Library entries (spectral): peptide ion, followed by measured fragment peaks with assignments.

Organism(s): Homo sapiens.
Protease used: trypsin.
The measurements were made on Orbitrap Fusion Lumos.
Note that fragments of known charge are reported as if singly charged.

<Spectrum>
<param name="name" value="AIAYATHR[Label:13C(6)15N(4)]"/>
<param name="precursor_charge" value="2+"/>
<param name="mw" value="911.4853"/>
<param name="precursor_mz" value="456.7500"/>
<peak_mz>110.071 129.102 136.076 137.117 145.097 147.113 157.134 173.092 176.092 185.115 185.128 201.124 207.113 215.103 229.119 235.108 239.162 242.150 256.166 261.156 282.181 322.187 328.187 345.214 408.225 423.234 426.171 435.176 494.272 523.253 652.295 657.335 701.395 710.356 727.371 728.372 739.327 804.354 840.373 841.457</peak_mz>
<rel_int>20 31 32 25 43 19 390 41 30 27 233 29 52 51 20 24 310 68 79 16 21 16 41 18 17 68 17 42 228 33 31 360 21 47 33 999 156 23 18 42</rel_int>
<label>"imm H" "" "imm Y" "" "int(AT-CO)" "" "a2" "int(AT)" "" "" "b2" "" "int(AY-CO)" "" "" "int(AY)" "" "" "b3" "" "" "y2" "" "" "" "y3" "" "" "y4" "" "" "y5" "" "b7-H2O" "" "b7" "" "" "" "y7"</label>
</Spectrum>
Conf.: very high